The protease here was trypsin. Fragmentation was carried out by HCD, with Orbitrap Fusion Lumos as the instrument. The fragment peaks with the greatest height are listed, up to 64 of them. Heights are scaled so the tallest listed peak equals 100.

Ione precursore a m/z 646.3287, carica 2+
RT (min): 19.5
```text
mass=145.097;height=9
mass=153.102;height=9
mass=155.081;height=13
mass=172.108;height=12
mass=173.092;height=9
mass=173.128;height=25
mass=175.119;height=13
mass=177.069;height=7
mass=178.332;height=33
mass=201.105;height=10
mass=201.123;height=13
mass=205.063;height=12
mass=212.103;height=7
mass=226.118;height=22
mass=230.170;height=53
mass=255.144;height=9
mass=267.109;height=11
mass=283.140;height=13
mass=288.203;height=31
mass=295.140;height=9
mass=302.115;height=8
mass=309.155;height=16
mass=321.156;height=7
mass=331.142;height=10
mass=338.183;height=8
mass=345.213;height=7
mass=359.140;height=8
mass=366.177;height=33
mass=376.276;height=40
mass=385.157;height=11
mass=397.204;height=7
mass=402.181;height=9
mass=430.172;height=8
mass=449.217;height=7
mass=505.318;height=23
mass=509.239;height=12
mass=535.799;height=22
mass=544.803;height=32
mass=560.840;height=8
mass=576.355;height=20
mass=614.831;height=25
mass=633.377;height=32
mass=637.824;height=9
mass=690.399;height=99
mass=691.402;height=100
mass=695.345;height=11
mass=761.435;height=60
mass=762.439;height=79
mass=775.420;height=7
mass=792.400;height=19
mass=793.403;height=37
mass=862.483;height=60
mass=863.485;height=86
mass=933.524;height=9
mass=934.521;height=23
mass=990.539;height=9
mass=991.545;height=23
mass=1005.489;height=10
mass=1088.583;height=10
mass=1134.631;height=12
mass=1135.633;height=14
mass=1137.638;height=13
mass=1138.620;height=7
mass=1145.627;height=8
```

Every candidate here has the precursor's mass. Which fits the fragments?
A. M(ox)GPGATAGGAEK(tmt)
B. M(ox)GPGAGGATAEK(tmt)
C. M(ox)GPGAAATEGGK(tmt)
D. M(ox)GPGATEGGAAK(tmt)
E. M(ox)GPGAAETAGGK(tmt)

A, which is M(ox)GPGATAGGAEK(tmt).

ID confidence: 90%
Could also be: MGP(ox)GATAGGAEK(tmt) 5%
Peak annotations (first sequence):
- 177.069: a2
- 205.063: b2
- 212.103: internal GPG
- 226.118: internal PGA
- 230.170: tag ion
- 283.140: internal GPGA
- 295.140: b4-CH4SO
- 302.115: b3
- 331.142: a4
- 359.140: b4
- 366.177: b5-CH4SO
- 376.276: y1
- 402.181: a5
- 430.172: b5
- 505.318: y2
- 576.355: y3
- 633.377: y4
- 637.824: parent-NH3^2
- 690.399: y5
- 761.435: y6
- 862.483: y7
- 933.524: y8
- 990.539: y9